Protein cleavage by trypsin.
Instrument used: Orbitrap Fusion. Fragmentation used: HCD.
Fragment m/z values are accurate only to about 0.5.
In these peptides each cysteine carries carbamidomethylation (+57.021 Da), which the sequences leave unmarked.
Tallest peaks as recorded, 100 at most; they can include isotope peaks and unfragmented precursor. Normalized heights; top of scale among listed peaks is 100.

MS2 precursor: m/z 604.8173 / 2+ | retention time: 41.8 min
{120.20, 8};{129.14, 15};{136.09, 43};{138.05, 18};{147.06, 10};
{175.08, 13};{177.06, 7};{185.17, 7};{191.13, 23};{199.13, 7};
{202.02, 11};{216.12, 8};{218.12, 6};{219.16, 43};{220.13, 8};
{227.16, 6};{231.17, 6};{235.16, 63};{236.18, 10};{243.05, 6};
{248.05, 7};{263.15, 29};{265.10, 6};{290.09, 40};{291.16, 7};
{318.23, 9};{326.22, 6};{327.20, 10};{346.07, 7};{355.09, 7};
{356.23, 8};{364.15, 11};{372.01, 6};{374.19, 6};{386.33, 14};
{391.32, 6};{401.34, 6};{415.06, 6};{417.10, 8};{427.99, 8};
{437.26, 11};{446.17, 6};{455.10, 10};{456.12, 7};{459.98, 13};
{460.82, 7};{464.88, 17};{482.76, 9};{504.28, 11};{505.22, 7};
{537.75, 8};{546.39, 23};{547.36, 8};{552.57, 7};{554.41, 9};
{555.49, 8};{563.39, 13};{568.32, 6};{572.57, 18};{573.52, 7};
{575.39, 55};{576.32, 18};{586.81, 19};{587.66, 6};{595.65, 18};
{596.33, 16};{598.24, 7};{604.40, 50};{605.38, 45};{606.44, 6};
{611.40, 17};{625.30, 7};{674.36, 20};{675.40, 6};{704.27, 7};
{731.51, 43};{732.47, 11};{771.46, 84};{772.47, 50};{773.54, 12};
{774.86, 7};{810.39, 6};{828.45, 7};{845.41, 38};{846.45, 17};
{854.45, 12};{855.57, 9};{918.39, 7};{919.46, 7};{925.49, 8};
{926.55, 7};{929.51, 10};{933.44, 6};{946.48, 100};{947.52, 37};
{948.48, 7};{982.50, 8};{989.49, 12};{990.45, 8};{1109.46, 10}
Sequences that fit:
  VYTNGVASLER (99%)
Monoisotopic mass: 1207.6197 Da; Backbone bonds with an ion: 9 of 10; Neutral mass: 1207.620 Da; Order not shown by the fragments: L9-E10
Fragment assignments:
mz,ion
175.08,y1
417.10,y3
504.28,y4
575.39,y5
674.36,y6
731.51,y7
845.41,y8
946.48,y9
1109.46,y10
263.15,b2
364.15,b3
828.45,y8-NH3
929.51,y9-NH3
235.16,a2
136.09,Imm-Y
576.32,y5 iso1
675.40,y6 iso1
732.47,y7 iso1
846.45,y8 iso1
947.52,y9 iso1